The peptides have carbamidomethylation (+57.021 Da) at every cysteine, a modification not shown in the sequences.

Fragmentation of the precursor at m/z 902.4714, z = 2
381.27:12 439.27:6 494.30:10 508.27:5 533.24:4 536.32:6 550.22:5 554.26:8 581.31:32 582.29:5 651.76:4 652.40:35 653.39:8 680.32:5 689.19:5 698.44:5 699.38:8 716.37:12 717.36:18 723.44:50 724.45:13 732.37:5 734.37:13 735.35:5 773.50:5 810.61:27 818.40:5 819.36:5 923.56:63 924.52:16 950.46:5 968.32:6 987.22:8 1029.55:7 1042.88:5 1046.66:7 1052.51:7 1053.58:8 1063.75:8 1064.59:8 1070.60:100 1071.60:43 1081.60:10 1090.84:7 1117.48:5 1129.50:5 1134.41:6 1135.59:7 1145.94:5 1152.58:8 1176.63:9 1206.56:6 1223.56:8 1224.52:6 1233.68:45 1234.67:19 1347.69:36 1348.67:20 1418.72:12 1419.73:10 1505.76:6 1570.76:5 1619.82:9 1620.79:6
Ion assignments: y_3 = 381.27 | y_4 = 494.30 | y_5 = 581.31 | y_6 = 652.40 | y_7 = 723.44 | y_9 = 923.56 | y_10 = 1070.60 | y_11 = 1233.68 | y_12 = 1347.69 | y_13 = 1418.72 | y_14 = 1505.76 | y_16 = 1619.82 | y_16^2+ = 810.61 | b_8 = 734.37 | b_10 = 968.32 | b_11 = 1081.60 | b_12 = 1152.58 | b_13 = 1223.56 | b_16 = 1570.76 | y_8-18 = 818.40 | y_10-18 = 1052.51 | b_6-18 = 439.27 | b_7-17 = 554.26 | b_8-18 = 716.37 | b_8-17 = 717.36 | b_10-18 = 950.46 | b_12-17 = 1135.59 | b_13-17 = 1206.56 | y_5 isotope = 582.29 | y_6 isotope = 653.39 | y_7 isotope = 724.45 | b_8 isotope = 735.35 | y_9 isotope = 924.52 | y_10 isotope = 1071.60 | b_13 isotope = 1224.52 | y_11 isotope = 1234.67 | y_12 isotope = 1348.67 | y_13 isotope = 1419.73 | y_16 isotope = 1620.79
Potential peptides:
- ALGGSANYFSLAASLFSK (99%)
PTMs: none
Molecular formula: C83H126N20O25
Mass error: +4.4 ppm
Explained intensity: 83%
Backbone bonds with an ion: 14 of 17
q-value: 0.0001
Neutral mass: 1802.928 Da

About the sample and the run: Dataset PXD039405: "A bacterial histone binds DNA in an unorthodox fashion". Recorded for this sample: organism: Bdellovibrio bacteriovorus; material: cells; extract: sucrose gradient top fraction (soluble cytosolic proteins); method: LTQ Orbitrap Velos, CID, 120 min stepped gradient. Peptides were produced with trypsin as the protease. Note that fragmentation was by CID. MS2 resolution: low (0.5 m/z tolerance).